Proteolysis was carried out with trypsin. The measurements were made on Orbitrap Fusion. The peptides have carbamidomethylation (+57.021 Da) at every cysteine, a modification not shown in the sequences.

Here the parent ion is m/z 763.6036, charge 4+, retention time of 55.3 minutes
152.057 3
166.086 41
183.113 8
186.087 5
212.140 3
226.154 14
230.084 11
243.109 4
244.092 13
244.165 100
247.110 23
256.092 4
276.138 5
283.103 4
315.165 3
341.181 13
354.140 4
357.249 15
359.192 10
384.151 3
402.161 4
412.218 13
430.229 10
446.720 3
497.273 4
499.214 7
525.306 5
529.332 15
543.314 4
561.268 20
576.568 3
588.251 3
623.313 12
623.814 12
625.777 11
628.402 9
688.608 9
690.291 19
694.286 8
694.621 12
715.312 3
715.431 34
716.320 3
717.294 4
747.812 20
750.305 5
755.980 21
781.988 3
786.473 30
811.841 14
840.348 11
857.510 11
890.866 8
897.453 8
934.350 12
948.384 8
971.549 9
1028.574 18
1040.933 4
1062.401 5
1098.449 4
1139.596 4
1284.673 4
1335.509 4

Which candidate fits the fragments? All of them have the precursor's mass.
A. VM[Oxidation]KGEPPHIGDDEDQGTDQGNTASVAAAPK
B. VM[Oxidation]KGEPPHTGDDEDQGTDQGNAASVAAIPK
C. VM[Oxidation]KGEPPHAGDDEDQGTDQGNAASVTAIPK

Best fit: C

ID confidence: 99%
Assignments: y2+ 244.165 | y7+ 715.431 | y8+ 786.473 | b2+ 247.110 | b22+++ 755.980 | b5+ 561.268 | b14++ 747.812 | b13++ 690.291 | y11+ 1028.574 | y3+ 357.249 | y5+ 529.332 | y2-H2O+ 226.154 | b15++ 811.841 | int. KGEP 412.218 | int. DQ 244.092 | b20+++ isotope 694.621 | y9+ 857.510 | b12++ 625.777 | b16++ 840.348 | int. ASVT 359.192 | y10+ 971.549 | y6+ 628.402 | b2-CH4SO+ 183.113 | b20+++ 694.286 | b18++ 948.384 | b17++ 890.866 | int. M[Oxidation]K 276.138 | int. QG 186.087 | y12-NH3+ 1139.596 | b5-CH4SO+ 497.273 | int. GNA 243.109 | b20++ 1040.933 | int. DQGT 402.161 | b8++ 446.720 | int. KGE 315.165